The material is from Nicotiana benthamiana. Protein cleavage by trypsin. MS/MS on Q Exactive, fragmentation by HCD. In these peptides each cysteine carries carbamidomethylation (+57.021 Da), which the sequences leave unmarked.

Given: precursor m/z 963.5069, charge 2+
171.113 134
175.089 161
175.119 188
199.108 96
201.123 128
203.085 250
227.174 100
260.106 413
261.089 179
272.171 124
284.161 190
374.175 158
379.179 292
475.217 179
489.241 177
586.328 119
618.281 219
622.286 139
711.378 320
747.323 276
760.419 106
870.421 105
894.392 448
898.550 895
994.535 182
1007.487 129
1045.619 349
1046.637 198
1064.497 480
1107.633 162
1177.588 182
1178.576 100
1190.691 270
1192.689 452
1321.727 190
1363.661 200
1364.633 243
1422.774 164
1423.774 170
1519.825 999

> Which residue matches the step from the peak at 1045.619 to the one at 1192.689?
Difference 147.070, in line with phenylalanine (F) (residue mass 147.068).

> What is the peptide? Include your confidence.
AMGFPTEFFPVLFAVPR
P(correct): 99%
Could also be: none found

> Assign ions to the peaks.
171.113 internal-AV, 175.089 a2, 175.119 y1, 199.108 internal-PT, 203.085 b2, 260.106 b3, 272.171 y2, 475.217 internal-FPTE, 622.286 internal-PTEFF, 760.419 y13^2, 898.550 y8, 1045.619 y9, 1192.689 y10, 1321.727 y11, 1422.774 y12, 1423.774 y12+i, 1519.825 y13